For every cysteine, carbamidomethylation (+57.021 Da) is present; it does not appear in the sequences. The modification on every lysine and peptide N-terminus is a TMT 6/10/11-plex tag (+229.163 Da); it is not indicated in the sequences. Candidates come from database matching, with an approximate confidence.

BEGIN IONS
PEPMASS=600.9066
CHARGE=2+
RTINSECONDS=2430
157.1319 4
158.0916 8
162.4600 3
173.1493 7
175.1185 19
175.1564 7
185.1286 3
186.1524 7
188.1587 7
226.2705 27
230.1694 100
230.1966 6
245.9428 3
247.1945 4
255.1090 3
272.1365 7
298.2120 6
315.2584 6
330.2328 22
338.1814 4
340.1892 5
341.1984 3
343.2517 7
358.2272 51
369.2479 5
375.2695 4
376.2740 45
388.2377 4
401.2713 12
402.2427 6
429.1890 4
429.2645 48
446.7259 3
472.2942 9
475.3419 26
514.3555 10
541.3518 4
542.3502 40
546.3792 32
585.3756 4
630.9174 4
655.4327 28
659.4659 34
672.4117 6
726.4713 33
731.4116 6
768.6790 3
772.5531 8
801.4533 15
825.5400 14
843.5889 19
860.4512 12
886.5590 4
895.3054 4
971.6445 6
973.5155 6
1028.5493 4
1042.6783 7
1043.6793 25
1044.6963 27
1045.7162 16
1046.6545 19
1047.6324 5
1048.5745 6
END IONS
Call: QAILAVK [leaning]; or QALLAVK [doubtful]
Mass alone cannot separate the I and L versions.
Observed mass: 1199.799 Da
Annotated peaks for the first candidate: 157.1319: AI-28 internal | 185.1286: AI internal | 230.1694: intact tag | 298.2120: AIL internal | 330.2328: y4^2 | 358.2272: b1 | 369.2479: AILA internal | 376.2740: y1 | 401.2713: a2 | 429.2645: b2 | 475.3419: y2 | 514.3555: a3 | 542.3502: b3 | 546.3792: y3 | 655.4327: b4 | 659.4659: y4 | 726.4713: b5 | 772.5531: y5 | 825.5400: b6 | 843.5889: y6

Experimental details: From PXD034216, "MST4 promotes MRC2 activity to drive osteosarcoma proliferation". The sample was obtained from Homo sapiens. Experimental condition: strain: SaOS-2; material: osteosarcoma cells; tmt mix: MST4 overexpression and empty vector control, three replicates each. For digestion, trypsin was used. These are HCD spectra acquired on Orbitrap Fusion.